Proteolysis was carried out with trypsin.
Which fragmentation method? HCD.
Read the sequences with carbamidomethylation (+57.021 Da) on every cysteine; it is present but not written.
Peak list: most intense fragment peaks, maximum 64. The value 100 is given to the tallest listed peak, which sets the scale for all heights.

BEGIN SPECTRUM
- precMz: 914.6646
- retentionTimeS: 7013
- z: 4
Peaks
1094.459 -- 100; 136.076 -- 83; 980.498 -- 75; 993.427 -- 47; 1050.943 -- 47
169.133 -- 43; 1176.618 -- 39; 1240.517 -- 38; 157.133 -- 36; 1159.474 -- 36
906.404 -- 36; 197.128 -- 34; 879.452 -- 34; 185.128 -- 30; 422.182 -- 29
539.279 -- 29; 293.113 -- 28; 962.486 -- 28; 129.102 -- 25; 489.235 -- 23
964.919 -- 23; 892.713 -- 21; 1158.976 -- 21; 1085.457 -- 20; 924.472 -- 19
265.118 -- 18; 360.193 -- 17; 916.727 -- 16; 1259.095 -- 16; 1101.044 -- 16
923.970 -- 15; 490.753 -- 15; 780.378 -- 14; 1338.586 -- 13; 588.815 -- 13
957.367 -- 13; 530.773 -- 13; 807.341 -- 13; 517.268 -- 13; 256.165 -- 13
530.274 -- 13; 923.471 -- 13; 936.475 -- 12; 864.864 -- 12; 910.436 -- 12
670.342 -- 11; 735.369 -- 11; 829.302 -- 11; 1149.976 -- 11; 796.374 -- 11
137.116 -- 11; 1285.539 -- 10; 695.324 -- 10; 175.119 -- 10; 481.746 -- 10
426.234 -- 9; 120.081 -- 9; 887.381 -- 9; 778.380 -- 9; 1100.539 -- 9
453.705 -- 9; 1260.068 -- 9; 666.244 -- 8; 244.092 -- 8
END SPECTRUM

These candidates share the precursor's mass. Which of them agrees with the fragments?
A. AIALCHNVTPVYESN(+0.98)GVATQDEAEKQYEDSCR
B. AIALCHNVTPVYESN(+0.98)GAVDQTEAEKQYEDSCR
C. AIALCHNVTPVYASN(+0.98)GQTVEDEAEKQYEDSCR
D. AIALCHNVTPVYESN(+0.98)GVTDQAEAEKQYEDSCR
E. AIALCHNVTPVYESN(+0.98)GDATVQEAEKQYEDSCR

Answer: D
Counting the matched b and y ions gives 26 for A, 26 for B, 21 for C, 28 for D and 26 for E.

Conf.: confident, 99%
Assignments:
Imm-Y 136.076
a(2) 157.133
int. PV-CO 169.133
y(1) 175.119
b(2) 185.128
int. PV 197.128
int. DQ 244.092
b(3) 256.165
int. YE-CO 265.118
int. YE 293.113
int. PVY 360.193
y(3) 422.182
b(9)-H2O^2 481.746
int. PVYE 489.235
b(9)^2 490.753
b(10)-H2O^2 530.274
b(10)-NH3^2 530.773
b(10)^2 539.279
b(11)^2 588.815
y(5) 666.244
b(12)^2 670.342
b(14)^2 778.380
b(7) 780.378
y(13)^2 807.341
y(6) 829.302
y(14)^2 864.864
b(8) 879.452
y(23)^3 892.713
y(7) 957.367
b(9)-H2O 962.486
y(16)^2 964.919
b(9) 980.498
y(17)^2 993.427
y(18)^2 1050.943
y(8) 1085.457
y(19)^2 1094.459
y(20)-H2O^2 1149.976
y(20)^2 1158.976
y(20)^2 13C 1159.474
b(11) 1176.618
y(21)^2 1240.517
y(10) 1285.539
y(23)^2 1338.586